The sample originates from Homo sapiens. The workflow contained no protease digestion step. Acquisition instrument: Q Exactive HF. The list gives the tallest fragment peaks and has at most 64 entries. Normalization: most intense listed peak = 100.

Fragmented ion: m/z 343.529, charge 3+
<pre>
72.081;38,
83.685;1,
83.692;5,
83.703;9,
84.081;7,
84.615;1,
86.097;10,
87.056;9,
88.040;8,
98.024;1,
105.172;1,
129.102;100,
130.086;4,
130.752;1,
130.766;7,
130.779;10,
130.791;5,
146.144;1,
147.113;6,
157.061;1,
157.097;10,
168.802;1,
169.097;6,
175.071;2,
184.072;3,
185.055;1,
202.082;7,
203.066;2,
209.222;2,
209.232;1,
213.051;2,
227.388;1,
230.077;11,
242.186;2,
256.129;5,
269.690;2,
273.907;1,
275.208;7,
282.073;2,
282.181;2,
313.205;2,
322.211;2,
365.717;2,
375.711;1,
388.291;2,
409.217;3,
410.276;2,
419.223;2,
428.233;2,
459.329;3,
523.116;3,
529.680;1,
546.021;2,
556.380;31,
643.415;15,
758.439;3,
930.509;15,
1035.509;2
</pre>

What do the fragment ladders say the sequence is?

The precursor's neutral mass is 1027.565 Da, given m/z 343.529 and charge 3+.

Reading from the C-terminal end, the y series starts at water plus a proton (19.018):
y1 147.113: +128.095 = K
y2 275.208: +128.095 = K
y3 388.291: +113.083 = L/I
y4 459.329: +71.038 = A
y5 556.380: +97.051 = P
y6 643.415: +87.035 = S
y7 758.439: +115.024 = D
Going from the last y ion to the whole peptide (MH+): 270.13 = possibly N + R (order not shown)

These singly charged ions give only part of the sequence: [270.13]DSPALKK. Read L as L or I.

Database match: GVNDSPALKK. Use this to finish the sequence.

270.13: GVN, 270.133 by calculation
Its calculated mass is 1027.566 Da, and the precursor gives 1027.565.

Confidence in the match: 99%
Ions assigned:
mz,ion
147.113,y1
275.208,y2
388.291,y3
459.329,y4
556.380,y5
643.415,y6
322.211,y6++
758.439,y7
157.097,b2
130.086,y1-NH3
313.205,y6-H2O++
428.233,y8-NH3++
129.102,a2
169.097,int(PA)
175.071,int(DS-CO)
185.055,int(DS-H2O)
202.082,int(ND-CO)
203.066,int(DS)
230.077,int(ND)
242.186,int(LK)
256.129,int(SPA)
282.181,int(PAL)
410.276,int(PALK)
72.081,V immonium
84.081,K-NH3 immonium
86.097,L/I immonium
87.056,N immonium
88.040,D immonium